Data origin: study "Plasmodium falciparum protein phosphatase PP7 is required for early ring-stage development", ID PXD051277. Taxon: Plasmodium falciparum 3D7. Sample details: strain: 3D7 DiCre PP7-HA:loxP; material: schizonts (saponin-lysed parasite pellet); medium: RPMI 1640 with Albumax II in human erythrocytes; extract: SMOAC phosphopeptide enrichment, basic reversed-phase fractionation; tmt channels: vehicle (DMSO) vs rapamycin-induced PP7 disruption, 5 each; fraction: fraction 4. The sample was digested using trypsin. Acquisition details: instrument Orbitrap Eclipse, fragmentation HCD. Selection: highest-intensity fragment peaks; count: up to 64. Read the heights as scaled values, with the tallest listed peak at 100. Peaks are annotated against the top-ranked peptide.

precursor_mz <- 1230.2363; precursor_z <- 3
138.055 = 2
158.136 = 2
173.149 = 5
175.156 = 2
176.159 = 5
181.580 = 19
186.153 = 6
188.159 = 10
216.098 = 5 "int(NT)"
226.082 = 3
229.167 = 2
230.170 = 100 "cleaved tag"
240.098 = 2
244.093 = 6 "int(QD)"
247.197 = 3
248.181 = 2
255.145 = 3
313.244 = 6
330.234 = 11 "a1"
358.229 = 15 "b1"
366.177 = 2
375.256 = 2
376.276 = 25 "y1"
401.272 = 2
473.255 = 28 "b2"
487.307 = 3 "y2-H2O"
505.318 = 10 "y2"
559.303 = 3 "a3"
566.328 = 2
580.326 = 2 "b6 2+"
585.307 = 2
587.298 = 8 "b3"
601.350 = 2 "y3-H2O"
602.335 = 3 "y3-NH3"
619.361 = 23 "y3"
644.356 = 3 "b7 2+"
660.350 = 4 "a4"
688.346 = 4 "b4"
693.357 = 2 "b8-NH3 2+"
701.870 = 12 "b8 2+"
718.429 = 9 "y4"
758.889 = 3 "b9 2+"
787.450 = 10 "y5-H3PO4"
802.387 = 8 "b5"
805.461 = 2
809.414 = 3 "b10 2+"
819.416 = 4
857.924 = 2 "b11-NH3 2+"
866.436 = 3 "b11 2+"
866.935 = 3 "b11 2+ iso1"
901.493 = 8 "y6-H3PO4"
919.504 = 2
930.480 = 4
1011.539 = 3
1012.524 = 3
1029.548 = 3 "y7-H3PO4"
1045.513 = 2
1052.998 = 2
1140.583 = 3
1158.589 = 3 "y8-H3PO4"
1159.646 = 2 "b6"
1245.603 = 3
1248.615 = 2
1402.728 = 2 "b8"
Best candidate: [TMT6plex]-QDNTNK[TMT6plex]QDNTNEQDNTNEQNS[Phospho]VNEK[TMT6plex], likely, 75%; [TMT6plex]-QDNTNK[TMT6plex]QDNTNEQDNT[Phospho]NEQNSVNEK[TMT6plex], unlikely, 20%
From protein: Vacuolar protein sorting-associated protein 18, putative (PF3D7_1309700, Q8IEL8)
Species: Plasmodium falciparum
Neutral mass: 3687.687 Da